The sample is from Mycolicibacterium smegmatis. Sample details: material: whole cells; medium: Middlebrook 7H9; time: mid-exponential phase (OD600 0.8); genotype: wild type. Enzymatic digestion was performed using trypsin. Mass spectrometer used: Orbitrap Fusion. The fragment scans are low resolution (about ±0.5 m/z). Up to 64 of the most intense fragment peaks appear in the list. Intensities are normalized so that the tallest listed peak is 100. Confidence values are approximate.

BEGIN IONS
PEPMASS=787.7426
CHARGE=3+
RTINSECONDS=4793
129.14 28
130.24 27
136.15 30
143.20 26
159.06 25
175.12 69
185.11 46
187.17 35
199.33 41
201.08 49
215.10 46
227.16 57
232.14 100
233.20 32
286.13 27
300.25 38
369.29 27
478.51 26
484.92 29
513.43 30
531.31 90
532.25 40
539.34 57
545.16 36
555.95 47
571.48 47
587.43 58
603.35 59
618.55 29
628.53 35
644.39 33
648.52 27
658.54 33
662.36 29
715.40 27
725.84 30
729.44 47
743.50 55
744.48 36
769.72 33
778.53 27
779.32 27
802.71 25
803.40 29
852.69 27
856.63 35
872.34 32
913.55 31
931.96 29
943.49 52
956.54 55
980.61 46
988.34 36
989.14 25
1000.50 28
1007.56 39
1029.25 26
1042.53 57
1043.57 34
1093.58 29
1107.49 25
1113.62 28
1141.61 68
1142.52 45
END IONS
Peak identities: 175.12 y1 | 232.14 y2 | 658.54 y6 | 729.44 y7 | 980.61 y10 | 1093.58 y11 | 956.54 b8 | 852.69 b16++ | 545.16 b15+++ or y5
Suggested sequence: TRFSFEMGIAQLGGHAIVVDGR
ID confidence: good
PTMs: none; Calculated monoisotopic mass: 2360.2059 Da; Error: +0.0 ppm; Matched intensity: 18%; Bond coverage: 7 of 21; From protein: Ornithine carbamoyltransferase (argF, A0QYS8); Protein positions: 53-74; Stretches of unproven order: T1-G8, I9-Q11, G13-H15, I17-D20